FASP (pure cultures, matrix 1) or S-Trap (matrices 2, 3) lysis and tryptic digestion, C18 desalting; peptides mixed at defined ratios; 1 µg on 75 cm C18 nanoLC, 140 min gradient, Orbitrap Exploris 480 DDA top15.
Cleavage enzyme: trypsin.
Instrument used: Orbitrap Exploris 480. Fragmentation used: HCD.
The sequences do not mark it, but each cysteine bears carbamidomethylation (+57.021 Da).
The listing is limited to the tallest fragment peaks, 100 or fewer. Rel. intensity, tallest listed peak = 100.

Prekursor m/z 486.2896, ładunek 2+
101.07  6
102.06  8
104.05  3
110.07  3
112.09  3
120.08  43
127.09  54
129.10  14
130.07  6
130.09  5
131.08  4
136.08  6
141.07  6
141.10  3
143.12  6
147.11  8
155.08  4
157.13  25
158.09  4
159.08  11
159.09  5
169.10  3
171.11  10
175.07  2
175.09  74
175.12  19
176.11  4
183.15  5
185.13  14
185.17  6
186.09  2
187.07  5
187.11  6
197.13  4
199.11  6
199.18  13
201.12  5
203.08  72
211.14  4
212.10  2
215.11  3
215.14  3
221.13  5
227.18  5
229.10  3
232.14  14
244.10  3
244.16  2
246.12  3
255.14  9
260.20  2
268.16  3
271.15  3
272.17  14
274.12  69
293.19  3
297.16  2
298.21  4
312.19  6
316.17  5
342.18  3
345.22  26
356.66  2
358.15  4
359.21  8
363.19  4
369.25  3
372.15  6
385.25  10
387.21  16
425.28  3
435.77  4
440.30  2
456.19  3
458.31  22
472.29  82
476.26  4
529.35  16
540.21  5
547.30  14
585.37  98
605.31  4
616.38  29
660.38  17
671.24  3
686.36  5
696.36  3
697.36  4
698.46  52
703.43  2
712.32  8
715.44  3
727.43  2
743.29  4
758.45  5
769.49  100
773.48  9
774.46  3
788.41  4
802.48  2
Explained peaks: 104.05 imm. M | 112.09 imm. R-NH3 | 157.13 AL-CO internal | 158.09 y1-NH3+ | 175.09 a2+ | 175.12 y1+ | 183.15 LP-CO internal | 185.13 AL internal | 199.18 LI-CO internal | 201.12 IS internal | 203.08 b2+ | 211.14 LP internal | 227.18 LI internal | 246.12 a3+ | 255.14 y2-NH3+ | 272.17 y2+ | 274.12 b3+ | 293.19 y5++ | 298.21 ALI internal | 316.17 MAL internal | 359.21 a4+ | 385.25 y3+ | 387.21 b4+ | 472.29 y4+ | 585.37 y5+ | 698.46 y6+ | 769.49 y7+
Peptide call: AMALISLPR
Conf.: 99%
Elemental formula: C43H78N12O11S; Theoretical neutral mass: 970.5634 Da; Error: +1.3 ppm; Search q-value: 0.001; Neutral mass: 970.565 Da; Residues the ladder does not order: A1-M2